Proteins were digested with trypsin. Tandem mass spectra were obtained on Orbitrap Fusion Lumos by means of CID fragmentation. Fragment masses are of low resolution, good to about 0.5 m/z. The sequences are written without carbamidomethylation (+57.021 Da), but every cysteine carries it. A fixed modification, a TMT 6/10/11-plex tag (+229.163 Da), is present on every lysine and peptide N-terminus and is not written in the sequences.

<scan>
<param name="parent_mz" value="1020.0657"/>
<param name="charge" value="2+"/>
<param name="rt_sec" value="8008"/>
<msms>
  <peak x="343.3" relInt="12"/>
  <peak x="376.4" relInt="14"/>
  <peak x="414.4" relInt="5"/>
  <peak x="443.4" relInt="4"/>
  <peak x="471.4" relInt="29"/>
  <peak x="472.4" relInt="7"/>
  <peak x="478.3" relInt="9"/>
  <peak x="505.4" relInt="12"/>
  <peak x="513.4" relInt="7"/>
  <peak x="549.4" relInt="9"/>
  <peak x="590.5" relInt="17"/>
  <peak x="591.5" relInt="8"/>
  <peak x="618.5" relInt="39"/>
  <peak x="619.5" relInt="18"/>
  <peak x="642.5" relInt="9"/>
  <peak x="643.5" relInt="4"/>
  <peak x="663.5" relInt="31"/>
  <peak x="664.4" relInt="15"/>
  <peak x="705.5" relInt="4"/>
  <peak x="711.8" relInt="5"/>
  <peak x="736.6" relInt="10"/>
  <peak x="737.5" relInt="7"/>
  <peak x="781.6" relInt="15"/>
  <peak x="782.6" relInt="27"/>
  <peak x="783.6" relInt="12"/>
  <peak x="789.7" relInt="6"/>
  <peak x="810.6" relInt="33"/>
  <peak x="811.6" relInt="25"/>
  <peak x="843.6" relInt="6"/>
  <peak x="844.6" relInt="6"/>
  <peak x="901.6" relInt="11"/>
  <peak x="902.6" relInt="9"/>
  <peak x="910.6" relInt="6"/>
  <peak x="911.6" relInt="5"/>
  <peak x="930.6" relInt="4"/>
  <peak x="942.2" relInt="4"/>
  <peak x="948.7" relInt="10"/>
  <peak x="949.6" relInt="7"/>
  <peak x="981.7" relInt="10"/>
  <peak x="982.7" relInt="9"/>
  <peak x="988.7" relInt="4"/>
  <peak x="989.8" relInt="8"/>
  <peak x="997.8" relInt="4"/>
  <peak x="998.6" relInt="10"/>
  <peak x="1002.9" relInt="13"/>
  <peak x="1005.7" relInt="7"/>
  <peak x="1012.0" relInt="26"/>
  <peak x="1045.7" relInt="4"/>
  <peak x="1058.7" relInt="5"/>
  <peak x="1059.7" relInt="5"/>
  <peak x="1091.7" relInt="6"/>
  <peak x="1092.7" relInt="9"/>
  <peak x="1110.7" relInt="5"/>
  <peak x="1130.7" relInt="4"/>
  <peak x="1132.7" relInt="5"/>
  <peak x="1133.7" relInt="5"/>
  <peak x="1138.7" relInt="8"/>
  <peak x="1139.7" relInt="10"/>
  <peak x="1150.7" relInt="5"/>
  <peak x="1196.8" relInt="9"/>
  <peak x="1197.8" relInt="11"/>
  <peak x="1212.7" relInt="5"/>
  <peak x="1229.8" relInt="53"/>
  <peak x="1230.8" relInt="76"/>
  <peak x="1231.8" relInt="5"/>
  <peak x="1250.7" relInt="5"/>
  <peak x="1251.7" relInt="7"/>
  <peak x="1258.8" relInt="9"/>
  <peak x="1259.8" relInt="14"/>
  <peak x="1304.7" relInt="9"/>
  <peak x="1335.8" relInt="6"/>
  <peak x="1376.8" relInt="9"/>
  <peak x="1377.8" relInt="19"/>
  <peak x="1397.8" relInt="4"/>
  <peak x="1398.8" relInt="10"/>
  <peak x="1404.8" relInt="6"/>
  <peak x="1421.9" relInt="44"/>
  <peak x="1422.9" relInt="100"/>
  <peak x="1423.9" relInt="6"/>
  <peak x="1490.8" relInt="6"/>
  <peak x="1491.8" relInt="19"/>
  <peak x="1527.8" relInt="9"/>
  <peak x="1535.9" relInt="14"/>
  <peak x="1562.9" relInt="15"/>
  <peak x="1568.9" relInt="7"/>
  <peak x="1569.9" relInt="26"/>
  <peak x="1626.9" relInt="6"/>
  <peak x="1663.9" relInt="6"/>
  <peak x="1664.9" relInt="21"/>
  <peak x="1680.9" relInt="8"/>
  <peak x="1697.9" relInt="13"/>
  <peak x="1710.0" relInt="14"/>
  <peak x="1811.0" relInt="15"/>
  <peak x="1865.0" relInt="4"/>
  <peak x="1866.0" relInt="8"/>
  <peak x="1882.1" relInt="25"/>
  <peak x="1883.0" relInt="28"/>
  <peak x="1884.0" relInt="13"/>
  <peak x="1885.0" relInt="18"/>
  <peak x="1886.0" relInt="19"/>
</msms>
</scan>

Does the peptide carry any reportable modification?
None to report.

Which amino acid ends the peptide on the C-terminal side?
Lysine (K).

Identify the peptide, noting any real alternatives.
LQFPQSQAEYIEK (99%)

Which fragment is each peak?
376.4 is y1, 505.4 is y2, 781.6 is y4, 910.6 is y5, 981.7 is y6, 1196.8 is y8, 1421.9 is y10, 1568.9 is y11, 343.3 is b1, 471.4 is b2, 843.6 is b5, 930.6 is b6, 1058.7 is b7, 1258.8 is b9, 1663.9 is b12, 1091.7 is y7-18, 1092.7 is y7-17, 443.4 is a2, 590.5 is a3, 1230.8 is a9, 618.5 is y3 or b3, 472.4 is b2+i

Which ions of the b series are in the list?
b1, b2, b5, b6, b7, b9 and b12.

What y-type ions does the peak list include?
y1, y2, y4, y5, y6, y8, y10 and y11.

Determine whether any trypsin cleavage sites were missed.
It has none.